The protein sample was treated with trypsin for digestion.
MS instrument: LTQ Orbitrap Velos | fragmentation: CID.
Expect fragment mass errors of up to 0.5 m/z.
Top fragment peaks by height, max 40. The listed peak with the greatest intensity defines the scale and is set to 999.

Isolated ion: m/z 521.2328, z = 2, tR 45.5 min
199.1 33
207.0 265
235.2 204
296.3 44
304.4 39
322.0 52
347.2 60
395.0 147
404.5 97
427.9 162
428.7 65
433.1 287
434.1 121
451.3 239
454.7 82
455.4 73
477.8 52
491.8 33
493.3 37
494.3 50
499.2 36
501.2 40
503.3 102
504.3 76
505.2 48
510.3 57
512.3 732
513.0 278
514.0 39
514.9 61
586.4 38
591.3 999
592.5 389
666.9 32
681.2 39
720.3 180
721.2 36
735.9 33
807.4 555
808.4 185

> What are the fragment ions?
347.2 (y3); 494.3 (y4); 591.3 (y5); 296.3 (y5^2+); 720.3 (y6); 807.4 (y7); 404.5 (y7^2+); 477.8 (y8^2+); 235.2 (b2); 322.0 (b3); 451.3 (b4); 454.7 (b8^2+); 433.1 (b4-H2O); 207.0 (a2); 512.3 (p-H2O^2+); 721.2 (y6 M+1); 808.4 (y7 M+1)

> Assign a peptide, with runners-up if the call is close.
1. SFSEPFGRD 0.99

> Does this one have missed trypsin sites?
After R8; 1 in total.